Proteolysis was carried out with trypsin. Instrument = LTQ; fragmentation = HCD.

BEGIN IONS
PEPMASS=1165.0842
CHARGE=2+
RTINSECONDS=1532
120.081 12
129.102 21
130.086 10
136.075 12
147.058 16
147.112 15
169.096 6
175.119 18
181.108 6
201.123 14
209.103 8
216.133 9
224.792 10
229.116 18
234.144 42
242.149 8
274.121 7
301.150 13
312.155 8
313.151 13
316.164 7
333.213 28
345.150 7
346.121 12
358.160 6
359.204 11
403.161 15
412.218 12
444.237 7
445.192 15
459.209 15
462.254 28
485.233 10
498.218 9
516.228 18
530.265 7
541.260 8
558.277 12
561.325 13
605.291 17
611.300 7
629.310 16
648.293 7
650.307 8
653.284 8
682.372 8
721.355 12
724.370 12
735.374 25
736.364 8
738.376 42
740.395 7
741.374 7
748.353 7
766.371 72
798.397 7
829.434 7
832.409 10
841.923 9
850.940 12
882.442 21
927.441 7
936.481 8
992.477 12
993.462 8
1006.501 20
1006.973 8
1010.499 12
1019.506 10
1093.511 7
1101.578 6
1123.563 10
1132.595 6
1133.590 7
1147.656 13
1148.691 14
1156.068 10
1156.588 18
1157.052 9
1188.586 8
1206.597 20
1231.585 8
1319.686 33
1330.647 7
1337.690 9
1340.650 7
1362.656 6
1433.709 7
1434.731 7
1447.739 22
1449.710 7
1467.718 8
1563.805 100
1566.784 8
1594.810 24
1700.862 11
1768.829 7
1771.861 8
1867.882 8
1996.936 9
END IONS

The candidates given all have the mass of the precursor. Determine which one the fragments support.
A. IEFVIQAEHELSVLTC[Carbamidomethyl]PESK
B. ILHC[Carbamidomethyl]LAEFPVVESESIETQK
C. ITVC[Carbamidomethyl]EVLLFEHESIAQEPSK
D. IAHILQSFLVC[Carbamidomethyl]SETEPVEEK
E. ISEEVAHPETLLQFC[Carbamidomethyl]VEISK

Best fit: E
Count of matched b and y ions: 3 for A, 1 for B, 2 for C, 1 for D and 23 for E.

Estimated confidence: high, 90%
Peak labels: y1 147.112, y2 234.144, y6 735.374, y7 882.442, y8 1010.499, y9 1123.563, y11 1337.690, y13 1563.805, y14 1700.862, y14^2+ 850.940, b2 201.123, b4 459.209, b5 558.277, b6 629.310, b7 766.371, b9 992.477, b10 1093.511, b11 1206.597, b12 1319.686, b13 1447.739, b13^2+ 724.370, b14 1594.810, b16^2+ 927.441, y1-H2O 129.102, y1-NH3 130.086, y2-H2O 216.133, y8-NH3 993.462, y12-NH3 1449.710, y14-H2O^2+ 841.923, b3-H2O 312.155, b6-H2O 611.300, b7-H2O 748.353, b11-H2O 1188.586, a7 738.376, parent-H2O^2+ 1156.068, parent-NH3^2+ 1156.588, AH-CO internal 181.108, AH internal 209.103, EV internal 229.116, LQ internal 242.149, SEE internal 346.121, EEV internal 358.160, SEEV internal 445.192, PETLLQ internal 682.372, imm. F 120.081